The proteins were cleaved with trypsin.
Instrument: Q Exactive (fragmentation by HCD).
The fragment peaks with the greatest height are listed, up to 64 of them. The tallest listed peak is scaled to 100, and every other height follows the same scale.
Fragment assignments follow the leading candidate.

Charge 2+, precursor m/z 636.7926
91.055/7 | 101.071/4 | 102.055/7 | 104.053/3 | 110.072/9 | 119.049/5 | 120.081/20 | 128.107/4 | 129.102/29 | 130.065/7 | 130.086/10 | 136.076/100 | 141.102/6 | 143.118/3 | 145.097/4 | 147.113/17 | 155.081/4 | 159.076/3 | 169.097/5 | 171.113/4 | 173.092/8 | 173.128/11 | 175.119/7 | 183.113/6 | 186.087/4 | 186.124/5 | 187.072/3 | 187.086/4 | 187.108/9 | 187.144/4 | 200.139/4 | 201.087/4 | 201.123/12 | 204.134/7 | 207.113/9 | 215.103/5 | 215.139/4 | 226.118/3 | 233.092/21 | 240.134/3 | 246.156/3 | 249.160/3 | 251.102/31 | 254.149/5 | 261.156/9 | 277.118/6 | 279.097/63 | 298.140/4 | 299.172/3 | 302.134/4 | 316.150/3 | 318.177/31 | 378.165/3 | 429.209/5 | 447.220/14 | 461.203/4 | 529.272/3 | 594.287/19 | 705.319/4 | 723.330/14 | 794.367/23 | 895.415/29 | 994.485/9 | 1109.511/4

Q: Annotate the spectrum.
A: 147.113 -> y1 +K, 204.134 -> y2 +G, 261.156 -> y3 +G, 318.177 -> y4 +G, 447.220 -> y5 +E, 594.287 -> y6 +F, 723.330 -> y7 +E, 794.367 -> y8 +A, 895.415 -> y9 +T, 994.485 -> y10 +V, 1109.511 -> y11 +D, 279.097 -> b2 +YD, 378.165 -> b3 +V, 129.102 -> y1-H2O, 130.086 -> y1-NH3, 186.124 -> y2-H2O, 187.108 -> y2-NH3, 429.209 -> y5-H2O, 705.319 -> y7-H2O, 461.203 -> b4-H2O, 251.102 -> a2, 145.097 -> internal TA-CO, 155.081 -> internal TA-H2O, 159.076 -> internal EG-CO, 173.092 -> internal TA, 173.128 -> internal VT-CO, 183.113 -> internal VT-H2O, 187.072 -> internal EG, 201.087 -> internal AE, 201.123 -> internal VT, 215.103 -> internal DV, 277.118 -> internal EF, 298.140 -> internal DVT-H2O, 302.134 -> internal TAE, 316.150 -> internal DVT, 102.055 -> imm(E), 120.081 -> imm(F), 136.076 -> imm(Y)

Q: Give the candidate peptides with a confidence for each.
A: YDVTAEFEGGGK
Confidence: 0.99